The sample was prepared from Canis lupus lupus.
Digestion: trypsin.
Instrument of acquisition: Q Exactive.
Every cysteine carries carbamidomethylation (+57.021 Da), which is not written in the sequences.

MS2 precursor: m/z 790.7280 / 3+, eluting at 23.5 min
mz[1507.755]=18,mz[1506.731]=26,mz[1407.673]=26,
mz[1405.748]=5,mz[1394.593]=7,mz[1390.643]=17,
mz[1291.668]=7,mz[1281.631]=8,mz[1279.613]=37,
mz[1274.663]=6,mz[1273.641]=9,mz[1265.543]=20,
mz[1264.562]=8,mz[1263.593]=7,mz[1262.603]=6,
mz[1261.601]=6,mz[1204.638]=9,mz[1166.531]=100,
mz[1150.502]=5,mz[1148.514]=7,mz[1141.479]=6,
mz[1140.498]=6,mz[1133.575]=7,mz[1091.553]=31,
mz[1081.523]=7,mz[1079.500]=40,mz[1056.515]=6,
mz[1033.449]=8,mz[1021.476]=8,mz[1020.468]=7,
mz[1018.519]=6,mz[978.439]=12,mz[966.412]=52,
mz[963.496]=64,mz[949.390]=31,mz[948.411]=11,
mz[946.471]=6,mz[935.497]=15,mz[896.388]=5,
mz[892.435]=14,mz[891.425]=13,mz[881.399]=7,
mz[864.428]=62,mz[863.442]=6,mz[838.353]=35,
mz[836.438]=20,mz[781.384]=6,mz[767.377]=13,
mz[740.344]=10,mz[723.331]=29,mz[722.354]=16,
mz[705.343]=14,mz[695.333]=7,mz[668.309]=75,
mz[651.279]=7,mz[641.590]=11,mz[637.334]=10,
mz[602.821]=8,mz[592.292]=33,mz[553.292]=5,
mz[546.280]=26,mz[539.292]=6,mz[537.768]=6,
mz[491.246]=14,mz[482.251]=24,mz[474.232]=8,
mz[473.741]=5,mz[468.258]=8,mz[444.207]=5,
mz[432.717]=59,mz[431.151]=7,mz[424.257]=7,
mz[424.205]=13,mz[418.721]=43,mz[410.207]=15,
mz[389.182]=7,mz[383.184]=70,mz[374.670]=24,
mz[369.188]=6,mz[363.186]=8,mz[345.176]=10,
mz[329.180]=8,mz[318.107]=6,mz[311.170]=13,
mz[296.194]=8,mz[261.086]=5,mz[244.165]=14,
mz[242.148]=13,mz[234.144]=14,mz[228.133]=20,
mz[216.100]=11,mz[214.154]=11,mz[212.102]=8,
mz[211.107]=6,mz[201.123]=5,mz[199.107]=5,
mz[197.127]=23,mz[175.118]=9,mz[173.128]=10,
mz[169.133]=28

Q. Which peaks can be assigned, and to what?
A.
234.144 y2 +SK
363.186 y3 +E
491.246 y4 +Q
592.292 y5 +T
723.331 y6 +M
838.353 y7 +D
966.412 y8 +Q
1079.500 y9 +I
1166.531 y10 +S
1279.613 y11 +L
1407.673 y12 +Q
1506.731 y13 +V
668.309 b6
383.184 b7^2 +P
864.428 b8 +V
432.717 b8^2
963.496 b9 +V
482.251 b9^2
1091.553 b10 +Q
546.280 b10^2
1204.638 b11 +L
602.821 b11^2
1291.668 b12 +S
345.176 y3-18
948.411 y8-18
949.390 y8-17
1148.514 y10-18
1261.601 y11-18
1390.643 y12-17
695.333 y12-18^2
651.279 b6-17
374.670 b7-17^2
424.205 b8-17^2
946.471 b9-17
473.741 b9-17^2
537.768 b10-17^2
637.334 b12-18^2
836.438 a8
935.497 a9
169.133 internal PV-28
173.128 internal LS-28
197.127 internal PV
201.123 internal LS
212.102 internal PN
214.154 internal QL-28
228.133 internal VQ
242.148 internal QL
296.194 internal PVV
311.170 internal NPV
329.180 internal QLS
424.257 internal PVVQ
444.207 internal SIQD
1262.603 y11-18+i

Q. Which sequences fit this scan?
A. {"GNREPNPVVQLSIQDMTQESK": "99%"}